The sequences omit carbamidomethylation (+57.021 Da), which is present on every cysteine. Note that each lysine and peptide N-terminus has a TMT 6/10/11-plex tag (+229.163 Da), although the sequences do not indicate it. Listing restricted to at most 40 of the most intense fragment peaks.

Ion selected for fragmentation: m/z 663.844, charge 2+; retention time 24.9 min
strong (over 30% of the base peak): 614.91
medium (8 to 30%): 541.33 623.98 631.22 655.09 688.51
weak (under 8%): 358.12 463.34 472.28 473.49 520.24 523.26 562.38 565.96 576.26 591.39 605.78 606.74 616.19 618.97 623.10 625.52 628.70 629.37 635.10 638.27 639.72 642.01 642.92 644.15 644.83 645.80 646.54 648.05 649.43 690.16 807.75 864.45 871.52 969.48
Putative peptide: QNS(ph)PAGSK (prob. 0.99)
Elemental formula: C47[13C]8H94N13[15N]2O20P | Theoretical neutral mass: 1325.6746 Da | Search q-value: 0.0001 | Species: Mus musculus | Precursor neutral mass: 1325.673 Da | Order taken from the database: Q1-S3, P4-A5, G6-K8
Ion assignments:
520.24,y3
541.33,b3-H3PO4
614.91,precursor-H3PO4²⁺
638.27,b4-H3PO4
655.09,precursor-H2O²⁺
688.51,y5
871.52,y7-H3PO4

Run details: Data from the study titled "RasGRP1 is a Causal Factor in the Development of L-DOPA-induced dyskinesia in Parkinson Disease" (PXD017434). Sample organism: Mus musculus. Sample details: material: striatum; treatment: L-DOPA; extract: phosphopeptide enrichment (Fe-NTA). Digestion was done with trypsin. How were the spectra acquired? On Orbitrap Fusion, using CID. The fragment scans are low resolution (about ±0.5 m/z).